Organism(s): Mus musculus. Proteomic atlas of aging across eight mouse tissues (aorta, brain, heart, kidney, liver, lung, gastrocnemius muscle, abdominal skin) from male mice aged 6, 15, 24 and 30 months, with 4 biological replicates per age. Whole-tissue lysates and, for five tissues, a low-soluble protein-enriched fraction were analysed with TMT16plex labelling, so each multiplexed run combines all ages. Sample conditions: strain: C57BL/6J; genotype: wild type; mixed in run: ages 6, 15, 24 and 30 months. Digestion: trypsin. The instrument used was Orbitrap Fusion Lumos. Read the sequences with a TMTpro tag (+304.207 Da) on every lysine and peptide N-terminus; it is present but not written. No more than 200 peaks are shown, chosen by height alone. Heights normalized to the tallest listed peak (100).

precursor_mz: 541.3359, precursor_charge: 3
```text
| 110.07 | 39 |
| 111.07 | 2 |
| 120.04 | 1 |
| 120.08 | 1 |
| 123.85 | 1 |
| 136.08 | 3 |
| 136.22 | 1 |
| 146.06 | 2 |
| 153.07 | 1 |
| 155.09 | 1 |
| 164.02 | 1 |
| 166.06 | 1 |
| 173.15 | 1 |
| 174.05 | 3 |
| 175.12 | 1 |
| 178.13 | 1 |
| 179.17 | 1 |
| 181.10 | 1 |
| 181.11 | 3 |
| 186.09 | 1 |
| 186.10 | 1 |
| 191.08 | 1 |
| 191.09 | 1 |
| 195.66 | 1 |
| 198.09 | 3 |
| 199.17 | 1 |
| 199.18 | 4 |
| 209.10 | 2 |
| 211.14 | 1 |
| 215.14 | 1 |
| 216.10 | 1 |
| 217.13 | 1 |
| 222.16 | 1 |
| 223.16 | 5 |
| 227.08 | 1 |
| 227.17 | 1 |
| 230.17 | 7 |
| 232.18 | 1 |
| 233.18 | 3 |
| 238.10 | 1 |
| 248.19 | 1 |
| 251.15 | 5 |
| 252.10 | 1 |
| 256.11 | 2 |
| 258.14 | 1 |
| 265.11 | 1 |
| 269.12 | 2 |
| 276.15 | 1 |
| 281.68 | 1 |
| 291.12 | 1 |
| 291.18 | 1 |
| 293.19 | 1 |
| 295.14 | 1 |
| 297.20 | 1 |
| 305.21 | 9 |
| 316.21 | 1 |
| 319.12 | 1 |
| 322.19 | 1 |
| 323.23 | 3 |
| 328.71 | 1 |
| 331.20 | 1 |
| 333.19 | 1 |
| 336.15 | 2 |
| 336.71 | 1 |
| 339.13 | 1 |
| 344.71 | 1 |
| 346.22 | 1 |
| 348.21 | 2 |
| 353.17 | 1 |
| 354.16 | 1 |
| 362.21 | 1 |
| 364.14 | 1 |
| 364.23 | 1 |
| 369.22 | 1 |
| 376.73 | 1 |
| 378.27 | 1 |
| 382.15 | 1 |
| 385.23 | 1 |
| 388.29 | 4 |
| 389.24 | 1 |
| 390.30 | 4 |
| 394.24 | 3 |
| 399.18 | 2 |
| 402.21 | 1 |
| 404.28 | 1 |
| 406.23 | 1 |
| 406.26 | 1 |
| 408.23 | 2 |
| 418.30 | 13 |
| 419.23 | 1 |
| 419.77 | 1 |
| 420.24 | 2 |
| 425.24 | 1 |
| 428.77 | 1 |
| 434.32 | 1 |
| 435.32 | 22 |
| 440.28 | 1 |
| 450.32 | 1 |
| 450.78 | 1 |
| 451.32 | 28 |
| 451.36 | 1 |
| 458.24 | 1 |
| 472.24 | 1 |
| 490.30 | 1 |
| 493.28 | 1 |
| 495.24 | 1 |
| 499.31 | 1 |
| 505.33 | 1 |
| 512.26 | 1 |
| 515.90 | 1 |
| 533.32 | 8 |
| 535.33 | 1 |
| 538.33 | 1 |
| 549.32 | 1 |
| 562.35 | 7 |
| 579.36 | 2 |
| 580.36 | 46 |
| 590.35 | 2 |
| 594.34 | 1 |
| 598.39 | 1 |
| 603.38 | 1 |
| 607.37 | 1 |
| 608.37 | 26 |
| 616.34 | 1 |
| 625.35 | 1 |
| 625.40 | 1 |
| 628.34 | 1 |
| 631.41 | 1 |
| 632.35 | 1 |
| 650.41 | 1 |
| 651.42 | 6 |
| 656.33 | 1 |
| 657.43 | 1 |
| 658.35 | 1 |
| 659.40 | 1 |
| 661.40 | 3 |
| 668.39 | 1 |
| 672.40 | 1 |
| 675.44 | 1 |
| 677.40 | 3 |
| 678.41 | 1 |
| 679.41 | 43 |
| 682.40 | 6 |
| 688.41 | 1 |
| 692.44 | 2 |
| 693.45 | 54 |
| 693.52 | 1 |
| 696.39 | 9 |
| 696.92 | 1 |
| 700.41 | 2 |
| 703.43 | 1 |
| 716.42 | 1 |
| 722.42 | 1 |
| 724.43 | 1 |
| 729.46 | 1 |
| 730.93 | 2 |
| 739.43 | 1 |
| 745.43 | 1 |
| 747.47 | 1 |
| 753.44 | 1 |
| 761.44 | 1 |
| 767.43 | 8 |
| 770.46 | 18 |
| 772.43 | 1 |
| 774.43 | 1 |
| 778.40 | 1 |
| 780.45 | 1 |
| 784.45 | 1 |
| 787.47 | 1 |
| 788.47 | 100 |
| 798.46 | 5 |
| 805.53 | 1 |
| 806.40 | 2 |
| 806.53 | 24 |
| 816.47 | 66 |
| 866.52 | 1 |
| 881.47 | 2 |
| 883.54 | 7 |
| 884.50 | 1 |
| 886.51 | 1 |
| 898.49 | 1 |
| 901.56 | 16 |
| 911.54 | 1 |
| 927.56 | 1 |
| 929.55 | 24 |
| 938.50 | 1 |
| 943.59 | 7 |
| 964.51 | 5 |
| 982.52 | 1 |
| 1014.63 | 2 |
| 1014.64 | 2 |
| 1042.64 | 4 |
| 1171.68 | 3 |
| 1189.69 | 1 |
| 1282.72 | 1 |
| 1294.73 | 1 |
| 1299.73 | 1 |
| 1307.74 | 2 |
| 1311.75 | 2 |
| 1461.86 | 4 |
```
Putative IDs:
* LW[+3.9949]AHLIEK (confidence 90%)
Calculated monoisotopic mass: 1620.9849 Da
Cleavages seen: 7 of 7
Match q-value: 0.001
Protein: Methylmalonyl-CoA mutase, mitochondrial (Mmut, P16332)
Location: 326-333
Species: Mus musculus
Annotated peaks:
| m/z | ion |
|---|---|
| 110.07 | H immonium |
| 111.07 | H immonium M+1 |
| 181.11 | AH-CO internal |
| 199.18 | LI-CO internal |
| 209.10 | AH internal |
| 223.16 | HL-CO internal |
| 227.17 | LI internal |
| 251.15 | HL internal |
| 281.68 | y2-H2O^2+ |
| 305.21 | tag ion |
| 322.19 | AHL internal |
| 364.23 | HLI internal |
| 390.30 | a1 |
| 399.18 | W[+3.9949]AH internal |
| 418.30 | b1 |
| 451.32 | y1 |
| 493.28 | HLIE internal |
| 512.26 | W[+3.9949]AHL internal |
| 535.33 | precursor-H2O^3+ |
| 562.35 | y2-H2O |
| 580.36 | y2 |
| 594.34 | y7-NH3^2+ |
| 608.37 | b2 |
| 651.42 | a3 |
| 661.40 | b3-H2O |
| 675.44 | y3-H2O |
| 679.41 | b3 |
| 693.45 | y3 |
| 788.47 | a4 |
| 798.46 | b4-H2O |
| 806.53 | y4 |
| 816.47 | b4 |
| 901.56 | a5 |
| 911.54 | b5-H2O |
| 929.55 | b5 |
| 943.59 | y5 |
| 1014.63 | y6 |
| 1014.64 | a6 |
| 1042.64 | b6 |
| 1171.68 | b7 |